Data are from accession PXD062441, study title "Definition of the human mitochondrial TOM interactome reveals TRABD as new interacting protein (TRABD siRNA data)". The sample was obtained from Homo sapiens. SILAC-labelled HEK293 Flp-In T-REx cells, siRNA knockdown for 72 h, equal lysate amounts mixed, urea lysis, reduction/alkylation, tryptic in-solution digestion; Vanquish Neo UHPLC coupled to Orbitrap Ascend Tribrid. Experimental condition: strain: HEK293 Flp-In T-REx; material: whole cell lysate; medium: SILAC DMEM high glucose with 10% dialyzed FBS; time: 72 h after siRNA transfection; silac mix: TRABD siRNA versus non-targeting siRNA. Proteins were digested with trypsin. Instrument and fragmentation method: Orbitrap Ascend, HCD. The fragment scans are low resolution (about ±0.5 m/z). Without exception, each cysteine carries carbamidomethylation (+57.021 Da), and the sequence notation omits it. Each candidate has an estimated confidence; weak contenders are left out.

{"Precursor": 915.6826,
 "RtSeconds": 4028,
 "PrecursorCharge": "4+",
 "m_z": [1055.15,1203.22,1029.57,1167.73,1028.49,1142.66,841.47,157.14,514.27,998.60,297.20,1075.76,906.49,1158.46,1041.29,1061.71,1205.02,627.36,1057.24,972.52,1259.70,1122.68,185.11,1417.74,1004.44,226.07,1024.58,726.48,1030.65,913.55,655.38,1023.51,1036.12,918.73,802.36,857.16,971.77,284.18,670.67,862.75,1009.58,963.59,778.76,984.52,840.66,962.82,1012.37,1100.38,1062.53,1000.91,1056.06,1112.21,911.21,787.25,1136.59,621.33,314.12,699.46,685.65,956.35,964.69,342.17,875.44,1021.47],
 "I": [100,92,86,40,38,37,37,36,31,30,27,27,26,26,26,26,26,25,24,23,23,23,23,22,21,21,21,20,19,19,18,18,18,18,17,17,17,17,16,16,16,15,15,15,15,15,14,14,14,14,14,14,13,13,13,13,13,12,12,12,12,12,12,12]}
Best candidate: AIVDCGFEHPSEVQHECIPQAILGMDVLCQAK(+8.01) 90%
Theoretical neutral mass: 3658.7132 Da | Error: -3.2 ppm | Matched intensity: 46% | Bonds covered: 15 of 31 | Neutral mass: 3658.701 Da | Stretches of unproven order: A1-I2, D4-E16, P19-Q20, C29-Q30, A31-K32
Assignments: a2 (157.14), b2 (185.11), y2 (226.07), b3 (284.18), y4 (514.27), y5 (627.36), y6 (726.48), y7 (841.47), prec-H2O++++ (911.21), b16++ (918.73), y8 (972.52), b17++ (998.60), y9 (1029.57), y9 isotope (1030.65), b18++ (1055.15), y10 (1142.66), b20++ (1167.73), b21++ (1203.22), b22++ (1259.70)